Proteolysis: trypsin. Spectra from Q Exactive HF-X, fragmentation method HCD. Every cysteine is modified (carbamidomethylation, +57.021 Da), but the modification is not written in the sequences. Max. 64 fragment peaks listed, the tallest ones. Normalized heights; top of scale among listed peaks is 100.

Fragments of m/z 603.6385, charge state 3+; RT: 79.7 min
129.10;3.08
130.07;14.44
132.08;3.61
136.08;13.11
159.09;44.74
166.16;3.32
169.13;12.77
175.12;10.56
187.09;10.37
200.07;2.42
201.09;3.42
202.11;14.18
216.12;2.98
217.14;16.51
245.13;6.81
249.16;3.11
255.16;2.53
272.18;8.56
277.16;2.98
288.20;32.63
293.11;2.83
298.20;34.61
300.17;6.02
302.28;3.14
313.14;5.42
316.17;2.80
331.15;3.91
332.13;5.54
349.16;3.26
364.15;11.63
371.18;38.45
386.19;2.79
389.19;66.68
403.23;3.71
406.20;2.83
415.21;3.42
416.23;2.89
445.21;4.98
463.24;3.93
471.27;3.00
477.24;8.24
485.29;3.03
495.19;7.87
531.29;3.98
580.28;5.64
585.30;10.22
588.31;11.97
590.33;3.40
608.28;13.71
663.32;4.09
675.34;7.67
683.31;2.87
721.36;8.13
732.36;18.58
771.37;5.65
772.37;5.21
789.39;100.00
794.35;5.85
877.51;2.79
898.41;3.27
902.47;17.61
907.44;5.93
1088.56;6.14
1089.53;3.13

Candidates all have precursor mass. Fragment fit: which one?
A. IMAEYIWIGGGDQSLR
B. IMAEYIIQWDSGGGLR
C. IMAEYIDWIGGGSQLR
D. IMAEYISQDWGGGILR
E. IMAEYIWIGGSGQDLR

Answer: E, IMAEYIWIGGSGQDLR. In terms of matched b and y ions, the counts are 13 for A, 8 for B, 8 for C, 8 for D and 16 for E.

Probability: 99%
Peak assignments: 136.08 is imm(Y) | 159.09 is imm(W) | 175.12 is y1 | 201.09 is int AE | 217.14 is a2 | 245.13 is b2 | 249.16 is int YI-CO | 272.18 is int IW-CO | 277.16 is int YI | 288.20 is y2 | 293.11 is int EY | 300.17 is int IW | 316.17 is b3 | 332.13 is int MAE | 364.15 is int AEY | 386.19 is y8-H2O++ | 403.23 is y3 | 406.20 is int EYI | 445.21 is b4 | 463.24 is int YIW | 477.24 is int AEYI | 495.19 is int MAEY | 531.29 is y4 | 580.28 is a5 | 588.31 is y5 | 608.28 is b5 | 675.34 is y6 | 721.36 is b6 | 732.36 is y7 | 771.37 is y8-H2O | 772.37 is y8-NH3 | 789.39 is y8 | 902.47 is y9 | 907.44 is b7 | 1088.56 is y10